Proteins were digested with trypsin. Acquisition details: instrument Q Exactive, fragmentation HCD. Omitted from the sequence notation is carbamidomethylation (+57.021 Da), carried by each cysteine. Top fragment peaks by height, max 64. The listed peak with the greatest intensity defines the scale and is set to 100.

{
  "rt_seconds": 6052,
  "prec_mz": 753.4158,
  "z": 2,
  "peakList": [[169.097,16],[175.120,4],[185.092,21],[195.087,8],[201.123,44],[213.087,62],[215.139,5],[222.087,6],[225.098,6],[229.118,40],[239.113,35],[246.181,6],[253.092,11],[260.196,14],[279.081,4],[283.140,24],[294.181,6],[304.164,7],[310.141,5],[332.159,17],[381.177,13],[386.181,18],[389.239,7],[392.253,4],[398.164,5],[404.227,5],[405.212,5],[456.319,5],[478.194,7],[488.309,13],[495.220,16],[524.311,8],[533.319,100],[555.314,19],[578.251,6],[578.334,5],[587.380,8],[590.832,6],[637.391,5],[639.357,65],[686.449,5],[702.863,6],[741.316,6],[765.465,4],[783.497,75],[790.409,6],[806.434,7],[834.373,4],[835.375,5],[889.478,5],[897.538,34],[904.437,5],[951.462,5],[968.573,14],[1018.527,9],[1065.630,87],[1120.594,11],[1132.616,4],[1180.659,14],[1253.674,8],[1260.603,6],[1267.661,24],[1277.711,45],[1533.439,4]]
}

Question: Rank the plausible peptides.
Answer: VEPDPANPVVVELK - 99%

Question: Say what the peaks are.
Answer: y2 (260.20); y3 (389.24); y4 (488.31); y5 (587.38); y6 (686.45); y7 (783.50); y7^2 (392.25); y8 (897.54); y9 (968.57); y10 (1065.63); y10^2 (533.32); y11 (1180.66); y11^2 (590.83); y12 (1277.71); y12^2 (639.36); b2 (229.12); b10 (1018.53); y10-H2O^2 (524.31); a2 (201.12); int(PA) (169.10); int(PD-CO) (185.09); int(PD) (213.09); int(PAN) (283.14); int(PDP) (310.14); int(PDPA) (381.18); int(DPAN) (398.16); int(PDPAN) (495.22); int(PVVVEL) (637.39)